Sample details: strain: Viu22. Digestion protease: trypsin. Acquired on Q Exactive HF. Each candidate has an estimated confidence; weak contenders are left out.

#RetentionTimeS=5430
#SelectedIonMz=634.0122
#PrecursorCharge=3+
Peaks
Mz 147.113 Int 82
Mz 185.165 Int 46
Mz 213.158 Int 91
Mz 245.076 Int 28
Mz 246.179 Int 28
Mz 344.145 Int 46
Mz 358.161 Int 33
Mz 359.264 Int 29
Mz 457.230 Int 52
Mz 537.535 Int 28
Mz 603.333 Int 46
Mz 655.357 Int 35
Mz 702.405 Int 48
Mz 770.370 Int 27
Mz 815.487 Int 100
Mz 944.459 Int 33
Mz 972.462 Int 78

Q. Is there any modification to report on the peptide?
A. No.

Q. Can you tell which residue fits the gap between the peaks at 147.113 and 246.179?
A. A residue mass of 99.068, that of valine (V), matches the observed gap of 99.066.

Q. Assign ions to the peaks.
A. {"147.11": "y1", "246.18": "y2", "359.26": "y3", "603.33": "y5", "702.41": "y6", "815.49": "y7", "655.36": "b6", "770.37": "b7", "972.46": "b9", "944.46": "a9", "185.17": "internal IV-CO", "213.16": "internal IV", "245.08": "internal ED", "344.15": "internal VED", "358.16": "internal EDL", "457.23": "internal IVED"}

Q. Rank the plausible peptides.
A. SRKPADDMAIIVEDLVK, almost certain, 99%

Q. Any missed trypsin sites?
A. Missed cleavages: 1; C-terminal to R2.